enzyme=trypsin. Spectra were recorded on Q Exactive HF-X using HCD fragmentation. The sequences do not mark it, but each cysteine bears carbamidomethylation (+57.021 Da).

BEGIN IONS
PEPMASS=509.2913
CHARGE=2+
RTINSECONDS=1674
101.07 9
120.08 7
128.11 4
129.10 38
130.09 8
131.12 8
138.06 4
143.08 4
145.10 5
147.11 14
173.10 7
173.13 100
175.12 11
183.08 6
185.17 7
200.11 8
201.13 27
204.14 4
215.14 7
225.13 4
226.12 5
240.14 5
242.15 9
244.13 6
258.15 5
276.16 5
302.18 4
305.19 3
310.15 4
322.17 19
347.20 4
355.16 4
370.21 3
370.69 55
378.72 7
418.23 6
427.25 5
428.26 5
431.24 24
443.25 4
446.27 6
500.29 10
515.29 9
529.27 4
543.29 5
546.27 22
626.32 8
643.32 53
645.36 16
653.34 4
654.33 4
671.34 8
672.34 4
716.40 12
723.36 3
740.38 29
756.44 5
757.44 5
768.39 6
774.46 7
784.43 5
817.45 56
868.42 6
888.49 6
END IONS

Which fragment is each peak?
147.11  y1
276.16  y2
347.20  y3
645.36  y6
716.40  y7
817.45  y8
201.13  b2
302.18  b3
129.10  y1-18
130.09  y1-17
258.15  y2-18
529.27  y5-17
173.13  a2
500.29  precursor-18^2
370.21  int AVQA
101.07  imm. Q

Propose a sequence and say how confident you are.
TVTAVQAAEK - 99%

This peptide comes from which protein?
Replication-associated recombination protein A (MX635_04970, A0AAW8R9L0, Carnobacterium divergens), residues 298 to 307; number of other genes with the same peptide: 2.

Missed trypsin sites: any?
Zero missed sites.

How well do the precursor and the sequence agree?
The mass error is +17.5 ppm, as the calculated m/z is 509.2824.

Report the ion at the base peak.
Ion a2 is the peak at m/z 173.13: the first 2 residues (TV), charge 1+, minus CO.